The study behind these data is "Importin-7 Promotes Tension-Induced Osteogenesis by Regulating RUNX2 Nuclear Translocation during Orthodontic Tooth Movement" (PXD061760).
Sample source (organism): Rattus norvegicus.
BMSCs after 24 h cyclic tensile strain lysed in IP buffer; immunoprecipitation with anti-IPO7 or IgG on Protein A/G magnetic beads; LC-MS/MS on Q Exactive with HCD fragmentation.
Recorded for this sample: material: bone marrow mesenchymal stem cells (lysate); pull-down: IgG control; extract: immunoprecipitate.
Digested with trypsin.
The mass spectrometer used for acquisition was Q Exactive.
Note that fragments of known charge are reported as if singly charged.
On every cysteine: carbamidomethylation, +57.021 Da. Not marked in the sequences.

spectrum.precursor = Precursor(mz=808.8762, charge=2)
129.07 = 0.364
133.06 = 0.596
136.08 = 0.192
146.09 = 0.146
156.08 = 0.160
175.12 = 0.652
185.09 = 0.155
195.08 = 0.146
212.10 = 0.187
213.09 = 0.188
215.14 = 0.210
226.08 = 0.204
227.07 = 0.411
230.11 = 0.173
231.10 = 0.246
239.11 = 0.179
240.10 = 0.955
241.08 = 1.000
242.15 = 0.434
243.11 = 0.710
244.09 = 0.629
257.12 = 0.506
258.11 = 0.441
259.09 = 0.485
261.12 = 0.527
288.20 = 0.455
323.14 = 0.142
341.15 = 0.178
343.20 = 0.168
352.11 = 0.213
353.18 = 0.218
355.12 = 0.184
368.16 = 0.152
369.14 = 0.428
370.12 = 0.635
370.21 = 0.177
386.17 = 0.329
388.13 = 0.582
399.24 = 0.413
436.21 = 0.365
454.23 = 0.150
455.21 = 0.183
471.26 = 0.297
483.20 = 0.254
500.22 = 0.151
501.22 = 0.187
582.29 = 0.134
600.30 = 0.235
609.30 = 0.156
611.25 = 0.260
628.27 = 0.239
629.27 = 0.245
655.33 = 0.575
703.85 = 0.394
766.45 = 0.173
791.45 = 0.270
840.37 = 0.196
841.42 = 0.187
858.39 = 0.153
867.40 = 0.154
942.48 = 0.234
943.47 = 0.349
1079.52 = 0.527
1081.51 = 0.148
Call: EEELQQTLQQEQN
How sure: 0.99
Modified residues: none
Calculated mass: 1615.7326 Da
Precursor mass error: +3.3 ppm
Bonds covered: 7 of 12
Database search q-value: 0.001
Source protein: Plectin (Plec, P30427)
Observed mass: 1615.738 Da
Order taken from the database: Q6-T7, L8-E11
Annotated peaks:
129.07 = 0.364 <?>
133.06 = 0.596 <y1>
136.08 = 0.192 <?>
146.09 = 0.146 <?>
156.08 = 0.160 <?>
175.12 = 0.652 <?>
185.09 = 0.155 <?>
195.08 = 0.146 <?>
212.10 = 0.187 <?>
213.09 = 0.188 <?>
215.14 = 0.210 <?>
226.08 = 0.204 <?>
227.07 = 0.411 <?>
230.11 = 0.173 <?>
231.10 = 0.246 <a2>
239.11 = 0.179 <?>
240.10 = 0.955 <?>
241.08 = 1.000 <b2-H2O>
242.15 = 0.434 <?>
243.11 = 0.710 <y2-H2O>
244.09 = 0.629 <y2-NH3>
257.12 = 0.506 <?>
258.11 = 0.441 <?>
259.09 = 0.485 <b2>
261.12 = 0.527 <y2>
288.20 = 0.455 <?>
323.14 = 0.142 <?>
341.15 = 0.178 <?>
343.20 = 0.168 <internal QTL>
352.11 = 0.213 <?>
353.18 = 0.218 <?>
355.12 = 0.184 <?>
368.16 = 0.152 <internal QQE-H2O>
369.14 = 0.428 <?>
370.12 = 0.635 <b3-H2O>
370.21 = 0.177 <internal LQQ>
386.17 = 0.329 <internal QQE>
388.13 = 0.582 <b3>
399.24 = 0.413 <?>
436.21 = 0.365 <?>
454.23 = 0.150 <?>
455.21 = 0.183 <?>
471.26 = 0.297 <internal LQQT>
483.20 = 0.254 <b4-H2O>
500.22 = 0.151 <y4-H2O>
501.22 = 0.187 <b4>
582.29 = 0.134 <?>
600.30 = 0.235 <?>
609.30 = 0.156 <?>
611.25 = 0.260 <?>
628.27 = 0.239 <y5-H2O>
629.27 = 0.245 <b5>
655.33 = 0.575 <?>
703.85 = 0.394 <?>
766.45 = 0.173 <?>
791.45 = 0.270 <?>
840.37 = 0.196 <b7-H2O>
841.42 = 0.187 <?>
858.39 = 0.153 <b7>
867.40 = 0.154 <?>
942.48 = 0.234 <?>
943.47 = 0.349 <?>
1079.52 = 0.527 <?>
1081.51 = 0.148 <b9-H2O>